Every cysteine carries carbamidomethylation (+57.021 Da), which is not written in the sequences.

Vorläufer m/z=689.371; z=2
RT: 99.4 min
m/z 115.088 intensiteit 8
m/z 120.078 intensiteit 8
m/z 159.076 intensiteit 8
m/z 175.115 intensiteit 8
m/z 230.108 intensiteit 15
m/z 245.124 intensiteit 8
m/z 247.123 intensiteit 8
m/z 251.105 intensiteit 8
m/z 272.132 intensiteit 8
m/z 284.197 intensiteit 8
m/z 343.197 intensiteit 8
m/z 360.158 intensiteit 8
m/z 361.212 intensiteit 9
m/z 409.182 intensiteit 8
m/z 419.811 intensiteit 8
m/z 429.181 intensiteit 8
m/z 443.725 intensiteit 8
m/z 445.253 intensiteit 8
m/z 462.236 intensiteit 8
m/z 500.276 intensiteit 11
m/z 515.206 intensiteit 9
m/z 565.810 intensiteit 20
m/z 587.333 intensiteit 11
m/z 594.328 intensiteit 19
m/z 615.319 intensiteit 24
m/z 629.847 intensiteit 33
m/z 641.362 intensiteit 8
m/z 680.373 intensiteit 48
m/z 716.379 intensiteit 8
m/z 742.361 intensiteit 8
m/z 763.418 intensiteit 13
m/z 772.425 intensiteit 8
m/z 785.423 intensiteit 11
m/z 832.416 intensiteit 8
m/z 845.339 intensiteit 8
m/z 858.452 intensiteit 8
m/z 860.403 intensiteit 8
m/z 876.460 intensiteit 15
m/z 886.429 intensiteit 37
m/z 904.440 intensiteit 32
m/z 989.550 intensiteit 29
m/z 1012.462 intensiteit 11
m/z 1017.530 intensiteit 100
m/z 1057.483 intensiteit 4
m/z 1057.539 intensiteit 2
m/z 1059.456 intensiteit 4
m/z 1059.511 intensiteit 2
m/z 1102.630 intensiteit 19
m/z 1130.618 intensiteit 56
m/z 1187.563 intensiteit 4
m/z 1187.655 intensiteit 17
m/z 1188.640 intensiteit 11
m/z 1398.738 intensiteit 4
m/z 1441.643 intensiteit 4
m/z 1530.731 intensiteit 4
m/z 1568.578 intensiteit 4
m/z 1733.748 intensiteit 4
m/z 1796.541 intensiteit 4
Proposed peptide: DRPFVTSTIIGAT
Confidence: very high
Modified residues: none
Calculated monoisotopic mass: 1376.7300 Da
Intensity explained: 65%
Measured neutral mass: 1376.727 Da
Termini: one end was not made by the enzyme
Identified fragments: {"Imm-F": 120.078, "b2": 272.132, "internal-IIG": 284.197, "y4-18": 343.197, "y4": 361.212, "b8-18^2": 443.725, "b9-18^2": 500.276, "b10^2": 565.810, "a5": 587.333, "b11^2": 594.328, "b5": 615.319, "b12^2": 629.847, "precursor-18^2": 680.373, "b6": 716.379, "y8": 763.418, "a8": 876.460, "b8-18": 886.429, "b8": 904.440, "b9": 1017.530, "a10": 1102.630, "b10": 1130.618, "b11": 1187.655}

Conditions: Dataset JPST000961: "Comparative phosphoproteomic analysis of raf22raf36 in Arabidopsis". organism=Arabidopsis thaliana. Phosphopeptide-enriched protein digests from Arabidopsis plants analysed by LC-MS/MS on a TripleTOF 5600. Proteins were cut into peptides with trypsin. The instrument was TripleTOF 5600.